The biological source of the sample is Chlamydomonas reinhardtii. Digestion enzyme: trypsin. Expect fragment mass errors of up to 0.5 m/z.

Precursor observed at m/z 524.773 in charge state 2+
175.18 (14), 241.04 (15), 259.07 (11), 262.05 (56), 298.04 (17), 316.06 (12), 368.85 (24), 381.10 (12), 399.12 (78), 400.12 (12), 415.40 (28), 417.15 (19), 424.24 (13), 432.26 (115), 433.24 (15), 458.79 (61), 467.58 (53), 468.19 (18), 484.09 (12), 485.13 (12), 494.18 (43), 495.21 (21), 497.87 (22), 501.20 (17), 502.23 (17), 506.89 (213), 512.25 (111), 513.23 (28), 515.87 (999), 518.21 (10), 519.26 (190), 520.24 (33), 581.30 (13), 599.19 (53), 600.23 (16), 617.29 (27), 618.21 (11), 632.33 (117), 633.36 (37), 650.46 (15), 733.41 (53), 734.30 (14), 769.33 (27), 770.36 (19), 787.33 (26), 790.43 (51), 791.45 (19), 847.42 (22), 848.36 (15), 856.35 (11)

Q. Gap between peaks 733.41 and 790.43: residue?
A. The residue matching the gap of 57.02 is glycine (G), residue mass 57.02.

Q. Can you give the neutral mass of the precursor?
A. The neutral mass is 1047.531 Da, from (m/z − 1.00728) × 2.

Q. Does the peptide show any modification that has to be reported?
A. No, there is none to report.

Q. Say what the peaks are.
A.
m/z 262.05: y2 +SR
m/z 432.26: y4 +GL
m/z 519.26: y5 +S
m/z 632.33: y6 +I
m/z 733.41: y7 +T
m/z 790.43: y8 +G
m/z 847.42: y9 +G
m/z 617.29: b8
m/z 787.33: b10 +GL
m/z 458.79: y10-H2O^2
m/z 399.12: b6-H2O
m/z 512.25: b7-H2O
m/z 599.19: b8-H2O
m/z 769.33: b10-H2O
m/z 515.87: parent-H2O^2
m/z 400.12: b6-H2O 13C
m/z 433.24: y4 13C
m/z 520.24: y5 13C
m/z 600.23: b8-H2O 13C
m/z 618.21: b8 13C
m/z 633.36: y6 13C
m/z 734.30: y7 13C
m/z 791.45: y8 13C
m/z 848.36: y9 13C

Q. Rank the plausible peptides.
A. {"GGSGGTISGLSR": "99%"}

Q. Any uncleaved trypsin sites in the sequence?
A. It has none.